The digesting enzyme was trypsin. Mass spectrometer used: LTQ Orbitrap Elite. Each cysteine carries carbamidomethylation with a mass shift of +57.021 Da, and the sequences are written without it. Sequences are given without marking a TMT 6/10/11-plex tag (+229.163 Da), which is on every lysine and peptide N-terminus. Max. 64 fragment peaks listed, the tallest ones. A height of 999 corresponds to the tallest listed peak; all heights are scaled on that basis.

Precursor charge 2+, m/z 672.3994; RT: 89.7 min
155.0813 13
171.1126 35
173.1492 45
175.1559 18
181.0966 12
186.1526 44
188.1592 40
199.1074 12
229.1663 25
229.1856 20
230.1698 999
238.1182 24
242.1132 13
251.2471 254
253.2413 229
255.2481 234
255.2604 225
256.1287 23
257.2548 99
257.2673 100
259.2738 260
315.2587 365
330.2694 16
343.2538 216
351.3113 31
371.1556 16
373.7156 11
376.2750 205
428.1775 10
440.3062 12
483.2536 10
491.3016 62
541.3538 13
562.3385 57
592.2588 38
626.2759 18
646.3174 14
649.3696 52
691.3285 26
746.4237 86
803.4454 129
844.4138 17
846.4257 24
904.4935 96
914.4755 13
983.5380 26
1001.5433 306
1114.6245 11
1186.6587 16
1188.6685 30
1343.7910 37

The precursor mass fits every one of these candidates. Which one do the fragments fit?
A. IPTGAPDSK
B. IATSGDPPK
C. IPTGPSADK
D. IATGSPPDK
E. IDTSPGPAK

Candidate C, IPTGPSADK. Matched b and y ions by option: 9 for A, 3 for B, 12 for C, 4 for D and 3 for E.

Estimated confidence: 99%
Peak identities:
tag ion 230.1698
internal-PTG-H2O 238.1182
internal-GPS 242.1132
internal-PTG 256.1287
a(1)+ 315.2587
b(1)+ 343.2538
internal-PSAD 371.1556
y(5)++ 373.7156
y(1)+ 376.2750
b(2)+ 440.3062
y(2)+ 491.3016
b(3)+ 541.3538
y(3)+ 562.3385
y(4)+ 649.3696
y(5)+ 746.4237
y(6)+ 803.4454
y(7)+ 904.4935
y(8)-H2O+ 983.5380
y(8)+ 1001.5433
precursor+ 1343.7910